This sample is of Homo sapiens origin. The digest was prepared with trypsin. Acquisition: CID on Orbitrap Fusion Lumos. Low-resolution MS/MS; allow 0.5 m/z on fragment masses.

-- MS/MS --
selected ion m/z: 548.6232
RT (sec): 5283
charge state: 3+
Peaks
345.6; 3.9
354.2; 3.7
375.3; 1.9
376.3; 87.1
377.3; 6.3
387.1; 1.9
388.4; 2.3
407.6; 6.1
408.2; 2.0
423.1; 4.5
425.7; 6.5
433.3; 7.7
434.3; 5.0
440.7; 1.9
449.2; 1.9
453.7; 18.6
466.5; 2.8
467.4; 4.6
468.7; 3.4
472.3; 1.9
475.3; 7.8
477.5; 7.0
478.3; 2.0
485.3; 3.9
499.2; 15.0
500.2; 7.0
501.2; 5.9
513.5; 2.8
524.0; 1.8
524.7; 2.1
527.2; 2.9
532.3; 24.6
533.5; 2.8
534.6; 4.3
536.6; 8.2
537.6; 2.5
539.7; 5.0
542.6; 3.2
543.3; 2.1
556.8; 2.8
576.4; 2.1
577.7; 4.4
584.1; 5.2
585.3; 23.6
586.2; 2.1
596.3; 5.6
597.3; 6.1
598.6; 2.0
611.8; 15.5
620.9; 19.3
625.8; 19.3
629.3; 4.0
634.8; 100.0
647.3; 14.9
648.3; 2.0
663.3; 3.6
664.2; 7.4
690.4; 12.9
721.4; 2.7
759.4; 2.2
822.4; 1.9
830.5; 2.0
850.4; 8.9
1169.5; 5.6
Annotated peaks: [(376.3, "y1 +K[TMT6plex]"), (475.3, "y2 +V"), (532.3, "y3 +G"), (647.3, "y4 +D"), (472.3, "b2 +[TMT6plex]-LE"), (543.3, "b3 +A"), (690.4, "b4 +M[Oxidation]"), (850.4, "b5 +C[Carbamidomethyl]"), (425.7, "b5²⁺"), (499.2, "b6²⁺ +F"), (556.8, "b7²⁺ +D"), (1169.5, "b8 +G"), (585.3, "b8²⁺"), (634.8, "b9²⁺ +V"), (629.3, "y4-H2O"), (625.8, "b9-H2O²⁺"), (377.3, "y1 isotope"), (533.5, "y3 isotope"), (648.3, "y4 isotope")]
Candidate peptides:
1. [TMT6plex]-LEAM[Oxidation]C[Carbamidomethyl]FDGVK[TMT6plex] (99%)
PTMs: a TMT 6/10/11-plex tag on the N-terminus, oxidation on M4, carbamidomethylation on C5 and a TMT 6/10/11-plex tag on K10 | Molecular formula: C66[13C]8H120N14[15N]2O21S2 | Calculated monoisotopic mass: 1642.8464 Da | Precursor mass error: +0.8 ppm | Backbone bonds with an ion: 8 of 9 | Protein's organism: Homo sapiens